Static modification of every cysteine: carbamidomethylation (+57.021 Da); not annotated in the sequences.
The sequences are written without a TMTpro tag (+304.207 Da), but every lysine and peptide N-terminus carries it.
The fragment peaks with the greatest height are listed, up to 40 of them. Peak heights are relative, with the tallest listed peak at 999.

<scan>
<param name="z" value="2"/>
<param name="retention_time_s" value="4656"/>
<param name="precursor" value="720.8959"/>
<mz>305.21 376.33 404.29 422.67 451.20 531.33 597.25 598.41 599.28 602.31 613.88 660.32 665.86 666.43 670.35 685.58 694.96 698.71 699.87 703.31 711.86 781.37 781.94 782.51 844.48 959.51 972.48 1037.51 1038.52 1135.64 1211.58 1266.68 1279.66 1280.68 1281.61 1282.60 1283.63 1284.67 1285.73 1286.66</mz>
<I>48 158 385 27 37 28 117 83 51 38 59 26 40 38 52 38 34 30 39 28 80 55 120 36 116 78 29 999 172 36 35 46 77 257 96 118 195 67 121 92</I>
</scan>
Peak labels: y4 597.25, y8 1037.51, b1 +V 404.29, b3 +PT 602.31, b5 +LE 844.48, b6 +Q 972.48, b7 +Y 1135.64, b8 +M 1266.68, y3-H2O 451.20, a1 376.33, precursor-H2O(2+) 711.86, y8+i 1038.52
Best hit: VPTLEQYMR, probability 0.99
Molecular formula: C58[13C]7H106N14[15N]2O18S
Calculated mass: 1439.7767 Da
Mass error: +0.4 ppm
Explained intensity: 53%
Cleavages seen: 6 of 8
From protein: Glycerophosphoryl diester phosphodiesterase (KY5_1899, A0A291Q610)

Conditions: The sample material stems from Streptomyces formicae. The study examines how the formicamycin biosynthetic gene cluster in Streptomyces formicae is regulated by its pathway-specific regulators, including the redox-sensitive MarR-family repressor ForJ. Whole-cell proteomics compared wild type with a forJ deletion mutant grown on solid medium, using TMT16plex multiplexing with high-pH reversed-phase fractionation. Sample conditions: material: whole-cell biomass; medium: SFM agar; time: 5 days growth. The protease here was trypsin. Acquisition details: instrument Orbitrap Eclipse, fragmentation CID. MS2 resolution: low (0.5 m/z tolerance).